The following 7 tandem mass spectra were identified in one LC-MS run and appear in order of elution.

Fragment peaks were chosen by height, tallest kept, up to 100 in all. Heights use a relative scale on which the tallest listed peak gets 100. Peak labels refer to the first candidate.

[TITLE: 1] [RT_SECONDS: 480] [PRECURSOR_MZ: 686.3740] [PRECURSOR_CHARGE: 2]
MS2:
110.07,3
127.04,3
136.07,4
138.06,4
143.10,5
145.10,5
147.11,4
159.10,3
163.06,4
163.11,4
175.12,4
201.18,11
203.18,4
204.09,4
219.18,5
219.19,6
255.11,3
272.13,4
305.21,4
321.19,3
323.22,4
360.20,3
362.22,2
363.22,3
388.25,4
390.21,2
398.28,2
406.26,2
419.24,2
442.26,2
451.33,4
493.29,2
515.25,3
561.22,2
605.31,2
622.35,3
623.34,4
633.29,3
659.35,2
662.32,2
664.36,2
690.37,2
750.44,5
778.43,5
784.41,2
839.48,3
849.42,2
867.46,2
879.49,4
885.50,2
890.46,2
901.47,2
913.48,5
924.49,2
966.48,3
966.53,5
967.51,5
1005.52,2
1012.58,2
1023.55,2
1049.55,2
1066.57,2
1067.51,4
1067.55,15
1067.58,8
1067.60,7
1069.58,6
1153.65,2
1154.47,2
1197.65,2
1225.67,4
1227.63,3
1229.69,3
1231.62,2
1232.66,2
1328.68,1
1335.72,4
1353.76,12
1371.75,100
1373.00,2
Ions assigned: [(175.12, "y_1"), (360.20, "y_3"), (778.43, "y_7"), (879.49, "y_8"), (966.48, "y_9"), (406.26, "b_1"), (493.29, "b_2"), (750.44, "b_5"), (913.48, "b_6"), (1012.58, "b_7"), (1197.65, "b_9"), (272.13, "y_2-NH3"), (605.31, "y_5-NH3"), (885.50, "a_6"), (1371.75, "precursor"), (136.07, "imm(Y)")]
Matches:
  [iTRAQ8plex]-TSTGVYVANR, 90%
Monoisotopic mass: 1370.7461 Da
Share of listed intensity explained: 39%

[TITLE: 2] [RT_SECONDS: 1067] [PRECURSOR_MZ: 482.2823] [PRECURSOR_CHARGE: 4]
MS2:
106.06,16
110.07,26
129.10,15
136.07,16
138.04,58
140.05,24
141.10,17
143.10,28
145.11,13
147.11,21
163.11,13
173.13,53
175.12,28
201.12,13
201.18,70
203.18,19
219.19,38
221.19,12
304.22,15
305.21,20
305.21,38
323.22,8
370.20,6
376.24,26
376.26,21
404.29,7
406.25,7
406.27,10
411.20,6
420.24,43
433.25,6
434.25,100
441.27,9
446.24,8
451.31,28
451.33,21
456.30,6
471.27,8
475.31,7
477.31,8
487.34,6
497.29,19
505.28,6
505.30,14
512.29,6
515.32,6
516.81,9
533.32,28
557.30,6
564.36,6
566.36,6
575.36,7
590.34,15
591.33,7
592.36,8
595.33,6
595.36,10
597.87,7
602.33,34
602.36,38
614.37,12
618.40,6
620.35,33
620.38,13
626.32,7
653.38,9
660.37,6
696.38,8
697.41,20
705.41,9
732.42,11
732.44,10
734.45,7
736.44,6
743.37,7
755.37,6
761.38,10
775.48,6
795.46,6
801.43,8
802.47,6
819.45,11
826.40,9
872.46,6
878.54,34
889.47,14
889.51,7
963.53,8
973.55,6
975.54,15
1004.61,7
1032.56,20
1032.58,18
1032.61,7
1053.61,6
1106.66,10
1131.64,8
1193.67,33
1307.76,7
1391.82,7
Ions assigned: [(451.33, "y_1"), (878.54, "y_5"), (497.29, "y_6(2+)"), (1106.66, "y_7"), (1193.67, "y_8"), (697.41, "y_10(2+)"), (434.25, "b_1"), (533.32, "b_2"), (620.35, "b_3"), (705.41, "y_3-NH3"), (975.54, "y_6-H2O"), (515.32, "b_2-H2O"), (602.33, "b_3-H2O"), (802.47, "b_5-H2O"), (406.25, "a_1"), (592.36, "a_3"), (305.21, "whole tag")]
Matches:
  [iTRAQ8plex]-EVSISLDGVRDK[iTRAQ8plex], 99%
Monoisotopic mass: 1925.1043 Da
Share of listed intensity explained: 27%

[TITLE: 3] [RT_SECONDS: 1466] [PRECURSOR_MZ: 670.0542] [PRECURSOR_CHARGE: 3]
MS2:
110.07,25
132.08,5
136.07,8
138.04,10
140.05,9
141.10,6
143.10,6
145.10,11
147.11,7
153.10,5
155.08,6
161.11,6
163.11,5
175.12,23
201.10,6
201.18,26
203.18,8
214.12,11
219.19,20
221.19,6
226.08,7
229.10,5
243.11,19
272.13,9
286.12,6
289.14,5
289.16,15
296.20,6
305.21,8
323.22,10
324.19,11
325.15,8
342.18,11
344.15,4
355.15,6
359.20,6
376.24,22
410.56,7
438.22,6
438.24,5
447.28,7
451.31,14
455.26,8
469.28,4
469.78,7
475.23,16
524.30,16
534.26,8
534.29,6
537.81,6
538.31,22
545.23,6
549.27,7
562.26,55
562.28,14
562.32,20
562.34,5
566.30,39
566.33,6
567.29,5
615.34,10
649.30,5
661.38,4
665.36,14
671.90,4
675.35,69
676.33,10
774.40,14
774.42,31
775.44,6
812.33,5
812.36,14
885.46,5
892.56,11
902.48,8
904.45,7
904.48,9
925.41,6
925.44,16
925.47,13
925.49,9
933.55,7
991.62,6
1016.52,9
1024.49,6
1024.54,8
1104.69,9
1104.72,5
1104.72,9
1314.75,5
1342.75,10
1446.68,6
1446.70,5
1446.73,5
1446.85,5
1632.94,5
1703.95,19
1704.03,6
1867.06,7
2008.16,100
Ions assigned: [(175.12, "y_1"), (892.56, "y_5"), (991.62, "y_6"), (1104.72, "y_7"), (1446.85, "y_11"), (1632.94, "y_13"), (376.24, "b_1"), (447.28, "b_2"), (562.32, "b_3"), (661.38, "b_4"), (904.48, "b_7"), (2008.16, "precursor"), (305.21, "whole tag")]
Matches:
  [iTRAQ8plex]-AADVGADLVGK[iTRAQ8plex]VER, 90%
Monoisotopic mass: 2007.1574 Da
Share of listed intensity explained: 19%

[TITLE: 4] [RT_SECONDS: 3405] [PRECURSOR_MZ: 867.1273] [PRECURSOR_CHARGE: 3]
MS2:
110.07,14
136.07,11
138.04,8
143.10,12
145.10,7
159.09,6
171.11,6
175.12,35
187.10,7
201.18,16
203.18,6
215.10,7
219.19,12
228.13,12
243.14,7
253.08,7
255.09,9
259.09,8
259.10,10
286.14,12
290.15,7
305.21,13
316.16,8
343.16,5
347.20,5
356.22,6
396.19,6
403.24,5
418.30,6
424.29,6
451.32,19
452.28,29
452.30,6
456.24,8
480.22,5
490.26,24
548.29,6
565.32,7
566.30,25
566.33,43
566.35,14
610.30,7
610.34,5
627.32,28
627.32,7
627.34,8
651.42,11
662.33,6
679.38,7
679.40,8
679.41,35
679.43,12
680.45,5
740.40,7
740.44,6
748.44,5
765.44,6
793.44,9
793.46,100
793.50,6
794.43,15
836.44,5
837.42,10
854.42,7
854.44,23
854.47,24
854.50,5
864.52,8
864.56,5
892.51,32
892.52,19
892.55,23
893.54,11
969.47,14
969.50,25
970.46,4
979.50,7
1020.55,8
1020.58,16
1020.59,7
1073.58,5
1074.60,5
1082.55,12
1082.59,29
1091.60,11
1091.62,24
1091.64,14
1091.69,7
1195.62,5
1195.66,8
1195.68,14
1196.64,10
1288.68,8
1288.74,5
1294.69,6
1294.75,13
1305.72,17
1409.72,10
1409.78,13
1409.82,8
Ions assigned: [(175.12, "y_1"), (290.15, "y_2"), (490.26, "y_4"), (627.32, "y_5"), (740.40, "y_6"), (854.44, "y_7"), (969.47, "y_8"), (1082.55, "y_9"), (1195.66, "y_10"), (1294.69, "y_11"), (1409.72, "y_12"), (452.28, "b_1"), (566.33, "b_2"), (679.41, "b_3"), (793.46, "b_4"), (892.52, "b_5"), (1020.58, "b_6"), (1091.62, "b_7"), (1305.72, "b_9"), (610.30, "y_5-NH3"), (836.44, "y_7-H2O"), (837.42, "y_7-NH3"), (1073.58, "b_7-H2O"), (1074.60, "b_7-NH3"), (1288.68, "b_9-NH3"), (424.29, "a_1"), (651.42, "a_3"), (864.52, "a_5"), (215.10, "VD internal"), (286.14, "AVD internal"), (343.16, "LDN internal"), (456.24, "LLDN internal"), (480.22, "DNIH internal"), (110.07, "imm(H)"), (305.21, "whole tag")]
Matches:
  [iTRAQ8plex]-FNLNVQAVDVLLDNIHSIDR, 99%
Monoisotopic mass: 2598.4073 Da
Share of listed intensity explained: 46%

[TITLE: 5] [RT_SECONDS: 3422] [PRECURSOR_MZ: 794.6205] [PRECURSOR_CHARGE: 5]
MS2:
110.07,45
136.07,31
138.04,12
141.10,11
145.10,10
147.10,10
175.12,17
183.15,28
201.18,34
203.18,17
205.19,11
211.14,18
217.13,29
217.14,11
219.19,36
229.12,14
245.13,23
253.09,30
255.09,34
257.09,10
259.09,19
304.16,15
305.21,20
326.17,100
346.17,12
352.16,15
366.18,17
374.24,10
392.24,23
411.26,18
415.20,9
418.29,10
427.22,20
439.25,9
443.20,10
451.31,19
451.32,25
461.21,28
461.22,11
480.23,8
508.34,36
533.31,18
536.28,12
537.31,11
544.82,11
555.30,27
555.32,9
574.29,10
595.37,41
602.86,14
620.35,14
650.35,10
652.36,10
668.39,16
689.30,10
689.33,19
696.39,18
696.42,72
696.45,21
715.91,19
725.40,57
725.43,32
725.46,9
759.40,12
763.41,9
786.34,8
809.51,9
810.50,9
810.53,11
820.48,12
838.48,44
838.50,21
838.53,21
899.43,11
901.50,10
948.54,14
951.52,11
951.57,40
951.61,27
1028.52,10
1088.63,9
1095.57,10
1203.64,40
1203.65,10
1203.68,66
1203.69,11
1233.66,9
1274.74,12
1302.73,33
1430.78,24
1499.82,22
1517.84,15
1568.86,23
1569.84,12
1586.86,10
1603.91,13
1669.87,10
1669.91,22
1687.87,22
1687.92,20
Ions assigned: [(451.32, "y_1"), (508.34, "y_2"), (595.37, "y_3"), (696.42, "y_4"), (809.51, "y_5"), (392.24, "b_1"), (555.30, "b_2"), (668.39, "b_3"), (725.40, "b_4"), (838.50, "b_5"), (951.57, "b_6"), (1088.63, "b_7"), (544.82, "b_7(2+)"), (1203.68, "b_8"), (1302.73, "b_9"), (1430.78, "b_10"), (715.91, "b_10(2+)"), (1517.84, "b_11"), (1687.87, "b_28(2+)"), (820.48, "b_5-H2O"), (1499.82, "b_11-H2O"), (1586.86, "b_12-H2O"), (1687.92, "b_13-H2O"), (901.50, "b_14-NH3(2+)"), (951.52, "b_15-H2O(2+)"), (810.50, "a_5"), (1274.74, "a_9"), (326.17, "PLD internal"), (352.16, "HDV internal"), (366.18, "IHD internal"), (427.22, "TPLD internal"), (439.25, "PLDI internal"), (461.21, "PFTD internal"), (574.29, "PFTDL internal"), (136.07, "imm(Y)")]
Matches:
  [iTRAQ8plex]-SYLGIIHDVQSSTLTPLDIPFTDLDNITSGK[iTRAQ8plex], 99%
Monoisotopic mass: 3968.1244 Da
Share of listed intensity explained: 45%

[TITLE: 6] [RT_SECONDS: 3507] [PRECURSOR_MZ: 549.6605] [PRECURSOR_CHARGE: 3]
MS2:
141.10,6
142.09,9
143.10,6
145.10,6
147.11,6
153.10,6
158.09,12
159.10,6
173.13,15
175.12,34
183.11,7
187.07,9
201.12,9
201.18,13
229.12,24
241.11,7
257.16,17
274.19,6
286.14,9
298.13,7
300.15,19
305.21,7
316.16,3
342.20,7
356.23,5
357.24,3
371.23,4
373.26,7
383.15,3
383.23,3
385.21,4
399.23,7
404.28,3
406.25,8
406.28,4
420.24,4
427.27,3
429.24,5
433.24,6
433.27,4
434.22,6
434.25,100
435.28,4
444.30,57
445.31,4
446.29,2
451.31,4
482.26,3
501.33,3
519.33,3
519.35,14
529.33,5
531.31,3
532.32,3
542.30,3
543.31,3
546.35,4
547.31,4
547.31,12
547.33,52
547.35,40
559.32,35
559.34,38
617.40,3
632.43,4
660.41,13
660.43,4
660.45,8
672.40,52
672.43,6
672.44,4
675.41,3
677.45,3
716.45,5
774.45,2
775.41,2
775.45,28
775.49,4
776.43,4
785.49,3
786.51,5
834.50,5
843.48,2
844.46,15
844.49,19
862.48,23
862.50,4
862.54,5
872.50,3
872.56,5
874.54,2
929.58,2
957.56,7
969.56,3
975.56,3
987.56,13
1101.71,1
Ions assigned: [(175.12, "y_1"), (274.19, "y_2"), (373.26, "y_3"), (444.30, "y_4"), (559.32, "y_5"), (672.40, "y_6"), (785.49, "y_7"), (987.56, "y_9"), (434.25, "b_1"), (547.33, "b_2"), (660.43, "b_3"), (775.45, "b_4"), (862.48, "b_5"), (975.56, "b_6"), (158.09, "y_1-NH3"), (257.16, "y_2-NH3"), (356.23, "y_3-NH3"), (427.27, "y_4-NH3"), (542.30, "y_5-NH3"), (529.33, "b_2-H2O"), (844.46, "b_5-H2O"), (957.56, "b_6-H2O"), (519.35, "a_2"), (632.43, "a_3"), (187.07, "DA internal"), (229.12, "LD internal"), (286.14, "DAV internal"), (300.15, "LDA internal"), (342.20, "LLD internal"), (305.21, "whole tag")]
Matches:
  [iTRAQ8plex]-ELLDSILDAVVR, 99%
Monoisotopic mass: 1645.9557 Da
Share of listed intensity explained: 58%

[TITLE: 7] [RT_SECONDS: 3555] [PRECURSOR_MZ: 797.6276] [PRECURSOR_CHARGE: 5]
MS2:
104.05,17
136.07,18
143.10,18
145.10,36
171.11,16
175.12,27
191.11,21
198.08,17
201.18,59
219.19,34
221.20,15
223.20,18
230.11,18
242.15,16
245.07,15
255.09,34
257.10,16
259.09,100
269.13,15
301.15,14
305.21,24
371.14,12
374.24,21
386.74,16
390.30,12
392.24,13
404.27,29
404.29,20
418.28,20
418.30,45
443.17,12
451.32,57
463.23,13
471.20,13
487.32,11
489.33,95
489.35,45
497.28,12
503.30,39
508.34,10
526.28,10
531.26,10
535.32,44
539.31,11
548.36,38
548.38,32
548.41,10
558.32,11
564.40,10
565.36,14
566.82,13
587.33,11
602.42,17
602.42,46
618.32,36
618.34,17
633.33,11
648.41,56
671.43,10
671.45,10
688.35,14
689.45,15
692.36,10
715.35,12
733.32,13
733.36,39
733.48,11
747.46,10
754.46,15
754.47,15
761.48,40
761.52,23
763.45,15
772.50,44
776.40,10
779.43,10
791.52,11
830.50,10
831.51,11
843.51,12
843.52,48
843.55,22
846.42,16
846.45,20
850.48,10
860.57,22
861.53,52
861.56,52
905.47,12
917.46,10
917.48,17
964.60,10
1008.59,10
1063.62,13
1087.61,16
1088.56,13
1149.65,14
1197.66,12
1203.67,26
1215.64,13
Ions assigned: [(451.32, "y_1"), (548.38, "y_2"), (418.30, "b_1"), (489.33, "b_2"), (602.42, "b_3"), (689.45, "b_4"), (861.53, "b_6"), (1063.62, "b_8"), (648.41, "y_6-NH3(2+)"), (671.45, "b_4-H2O"), (772.50, "b_5-H2O"), (843.52, "b_6-H2O"), (1203.67, "b_10-H2O"), (390.30, "a_1"), (230.11, "ASA internal"), (242.15, "AAV internal"), (301.15, "ASAA internal"), (104.05, "imm(M)"), (305.21, "whole tag")]
Matches:
  [iTRAQ8plex]-LAISTAMASAAVNTFVVEDFAEEFQGK[iTRAQ8plex]PK[iTRAQ8plex], 90%
Monoisotopic mass: 3983.1482 Da
Share of listed intensity explained: 28%

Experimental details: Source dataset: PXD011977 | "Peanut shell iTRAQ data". The biological source of the sample is Arachis hypogaea. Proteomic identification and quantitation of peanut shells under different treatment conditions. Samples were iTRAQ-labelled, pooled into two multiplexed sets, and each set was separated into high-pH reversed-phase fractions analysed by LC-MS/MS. Recorded for this sample: run type: fraction series; material: shell; extract: high-pH reversed-phase peptide fraction; itraq channels: mixed treatment conditions. Digestion: trypsin. The spectra were recorded on TripleTOF 5600.